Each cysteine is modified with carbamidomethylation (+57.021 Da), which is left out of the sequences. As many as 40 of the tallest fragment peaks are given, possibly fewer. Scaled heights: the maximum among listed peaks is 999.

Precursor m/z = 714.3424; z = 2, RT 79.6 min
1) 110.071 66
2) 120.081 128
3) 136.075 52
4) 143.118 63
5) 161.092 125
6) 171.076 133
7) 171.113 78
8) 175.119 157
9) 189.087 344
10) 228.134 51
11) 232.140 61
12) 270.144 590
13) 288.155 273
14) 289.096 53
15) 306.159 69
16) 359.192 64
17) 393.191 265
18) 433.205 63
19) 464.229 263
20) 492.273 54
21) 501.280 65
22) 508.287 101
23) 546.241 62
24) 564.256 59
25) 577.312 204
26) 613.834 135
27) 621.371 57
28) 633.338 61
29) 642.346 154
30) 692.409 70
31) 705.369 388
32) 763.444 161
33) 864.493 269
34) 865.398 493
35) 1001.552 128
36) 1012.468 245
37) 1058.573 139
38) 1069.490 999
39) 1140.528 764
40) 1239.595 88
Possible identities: {"TSVAGFCQLASMR": "almost certain, 99%"}
Mods: only the fixed ones
Bond coverage: 11 of 12
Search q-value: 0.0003
Protein's organism: Phaffia rhodozyma
Precursor neutral mass: 1426.670 Da
Residues whose order the peaks leave open: T1-S2
Identified fragments:
* 120.081 = Imm-F
* 143.118 = internal VA-CO
* 161.092 = a2
* 171.076 = b2-H2O
* 171.113 = internal VA
* 175.119 = y1
* 189.087 = b2
* 228.134 = internal VAG
* 270.144 = b3-H2O
* 288.155 = b3
* 289.096 = internal CQ
* 306.159 = y2
* 359.192 = b4
* 393.191 = y3
* 433.205 = y7++
* 464.229 = y4
* 577.312 = y5
* 705.369 = y6
* 865.398 = y7
* 1012.468 = y8
* 1069.490 = y9
* 1140.528 = y10
* 1239.595 = y11

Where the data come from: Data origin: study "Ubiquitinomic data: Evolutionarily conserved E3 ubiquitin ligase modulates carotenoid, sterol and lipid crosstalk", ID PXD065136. The sample was prepared from Phaffia rhodozyma. Sample details: strain: CBS 6938; material: cells; time: 12 h culture; extract: K-ε-GG ubiquitin remnant peptide enrichment. Digestion of the proteins employed trypsin. Instrument: Q Exactive HF-X (fragmentation by HCD).